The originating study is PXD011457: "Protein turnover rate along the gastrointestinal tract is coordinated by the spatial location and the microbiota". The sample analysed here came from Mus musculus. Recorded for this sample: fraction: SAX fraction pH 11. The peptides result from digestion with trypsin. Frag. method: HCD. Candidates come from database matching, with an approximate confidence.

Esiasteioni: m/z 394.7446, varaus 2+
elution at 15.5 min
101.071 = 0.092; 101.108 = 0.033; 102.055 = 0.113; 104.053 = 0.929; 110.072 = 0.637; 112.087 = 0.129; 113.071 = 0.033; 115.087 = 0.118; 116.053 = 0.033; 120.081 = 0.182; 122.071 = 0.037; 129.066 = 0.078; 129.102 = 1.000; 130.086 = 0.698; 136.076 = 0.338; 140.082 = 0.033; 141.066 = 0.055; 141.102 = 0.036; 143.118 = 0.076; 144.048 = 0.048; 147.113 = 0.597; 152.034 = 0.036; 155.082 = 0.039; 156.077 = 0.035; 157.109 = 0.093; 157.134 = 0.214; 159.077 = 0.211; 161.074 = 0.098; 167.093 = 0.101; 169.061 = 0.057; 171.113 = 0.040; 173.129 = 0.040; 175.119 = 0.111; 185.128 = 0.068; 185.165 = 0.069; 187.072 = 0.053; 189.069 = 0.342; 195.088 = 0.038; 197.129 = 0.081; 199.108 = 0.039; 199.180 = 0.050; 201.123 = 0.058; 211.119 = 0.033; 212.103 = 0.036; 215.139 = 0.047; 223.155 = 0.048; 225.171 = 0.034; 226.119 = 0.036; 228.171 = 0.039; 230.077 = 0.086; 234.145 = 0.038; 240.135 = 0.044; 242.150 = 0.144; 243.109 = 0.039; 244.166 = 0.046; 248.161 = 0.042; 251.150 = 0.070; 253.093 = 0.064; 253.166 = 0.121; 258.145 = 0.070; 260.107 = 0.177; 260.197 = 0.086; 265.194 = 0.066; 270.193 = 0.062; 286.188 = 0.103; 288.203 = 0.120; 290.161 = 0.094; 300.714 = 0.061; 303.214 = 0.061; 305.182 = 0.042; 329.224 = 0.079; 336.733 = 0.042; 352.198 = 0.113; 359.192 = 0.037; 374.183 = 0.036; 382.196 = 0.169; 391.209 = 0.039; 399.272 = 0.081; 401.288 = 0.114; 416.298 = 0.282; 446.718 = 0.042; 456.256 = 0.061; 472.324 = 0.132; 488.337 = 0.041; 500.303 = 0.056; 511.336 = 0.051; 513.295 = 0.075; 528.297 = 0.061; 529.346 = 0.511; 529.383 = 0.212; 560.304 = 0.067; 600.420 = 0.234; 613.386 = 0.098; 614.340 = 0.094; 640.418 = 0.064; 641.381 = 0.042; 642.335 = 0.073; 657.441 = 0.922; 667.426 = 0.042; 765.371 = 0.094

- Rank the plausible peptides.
  - MGAILRK (confidence 0.99)

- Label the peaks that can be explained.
  101.108 immonium K
104.053 immonium M
112.087 immonium R-NH3
129.102 y1-H2O
130.086 y1-NH3
147.113 y1
161.074 a2
189.069 b2
242.150 int GAI
260.107 b3
265.194 y4(2+)
286.188 y2-NH3
300.714 y5(2+)
303.214 y2
329.224 y6(2+)
399.272 y3-NH3
416.298 y3
529.383 y4
600.420 y5
640.418 y6-NH3
657.441 y6

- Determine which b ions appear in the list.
  b2 and b3.

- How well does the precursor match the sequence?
  A theoretical m/z of 394.7442 puts the error at +1.0 ppm.